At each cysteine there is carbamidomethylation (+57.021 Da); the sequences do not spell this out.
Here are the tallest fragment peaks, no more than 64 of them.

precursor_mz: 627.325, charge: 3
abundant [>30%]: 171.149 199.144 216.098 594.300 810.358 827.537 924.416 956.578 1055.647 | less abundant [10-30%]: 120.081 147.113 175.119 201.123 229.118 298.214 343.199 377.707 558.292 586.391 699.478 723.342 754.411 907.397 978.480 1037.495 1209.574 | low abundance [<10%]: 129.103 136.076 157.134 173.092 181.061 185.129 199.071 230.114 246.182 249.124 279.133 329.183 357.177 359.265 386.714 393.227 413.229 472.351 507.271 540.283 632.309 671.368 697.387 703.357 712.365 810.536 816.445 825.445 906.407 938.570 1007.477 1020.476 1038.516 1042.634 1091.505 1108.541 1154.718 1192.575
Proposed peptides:
1. SQLSAAITALNSESNFAR (99%)
Molecular formula: C79H130N24O29
Share of listed intensity explained: 37%
Source protein: Citrate synthase, mitochondrial (Cs, Q9CZU6)
Location: 166-183
Specificity: one end was not made by the enzyme
Order not shown by the fragments: S1-Q2, S4-A6, F16-A17
Explained peaks: y1 at 175.119, y3 at 393.227, y4 at 507.271, y5 at 594.300, y6 at 723.342, y7 at 810.358, y8 at 924.416, y9 at 1037.495, y10 at 1108.541, y11 at 1209.574, b2 at 216.098, b3 at 329.183, b6 at 558.292, b7 at 671.368, y8-18 at 906.407, y8-17 at 907.397, y9-17 at 1020.476, y10-17 at 1091.505, y11-17 at 1192.575, b2-17 at 199.071, b6-18 at 540.283, b8-18 at 754.411, b9-18 at 825.445, int. SAA at 230.114, int. LSAA at 343.199, F immonium at 120.081

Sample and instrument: The sample is from Mus musculus. Sample conditions: material: primary myoblasts; genotype: floxed control (Tnf flox); time: 2 days differentiation; extract: cytoplasmic protein fraction. Cleaved with trypsin. Instrument and fragmentation method: Orbitrap Exploris 480, HCD.